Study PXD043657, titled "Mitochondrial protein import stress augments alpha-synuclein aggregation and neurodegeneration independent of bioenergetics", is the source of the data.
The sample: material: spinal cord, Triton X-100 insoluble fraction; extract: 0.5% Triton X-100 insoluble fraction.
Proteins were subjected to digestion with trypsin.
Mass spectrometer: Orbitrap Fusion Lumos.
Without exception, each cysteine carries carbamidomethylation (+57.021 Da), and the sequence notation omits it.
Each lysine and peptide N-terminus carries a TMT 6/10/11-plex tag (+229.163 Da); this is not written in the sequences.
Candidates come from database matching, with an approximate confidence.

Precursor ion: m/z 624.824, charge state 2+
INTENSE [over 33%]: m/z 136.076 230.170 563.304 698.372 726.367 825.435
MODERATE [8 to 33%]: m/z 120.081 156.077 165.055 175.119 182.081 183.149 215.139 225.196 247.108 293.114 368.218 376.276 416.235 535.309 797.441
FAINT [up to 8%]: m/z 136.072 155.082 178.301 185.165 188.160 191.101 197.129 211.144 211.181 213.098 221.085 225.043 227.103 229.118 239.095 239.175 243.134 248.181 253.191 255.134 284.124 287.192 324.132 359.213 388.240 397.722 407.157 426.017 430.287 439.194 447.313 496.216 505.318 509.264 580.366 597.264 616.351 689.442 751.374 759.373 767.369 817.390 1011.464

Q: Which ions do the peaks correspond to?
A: 182.08 is y(1) +Y; 287.19 is b(1) +G; 416.24 is b(2) +E; 563.30 is b(3) +F; 726.37 is b(4) +Y; 825.44 is b(5) +V; 293.11 is y(2)-H2O; 388.24 is a(2); 535.31 is a(3); 698.37 is a(4); 797.44 is a(5); 215.14 is int IE-CO; 243.13 is int IE; 120.08 is imm F; 136.08 is imm Y; 230.17 is tag ion

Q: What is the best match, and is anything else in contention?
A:
1) GEFYVIEY [confident, 98%]

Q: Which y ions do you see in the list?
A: y1.

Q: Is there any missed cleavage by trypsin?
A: It has none.

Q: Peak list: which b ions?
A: b1, b2, b3, b4 and b5.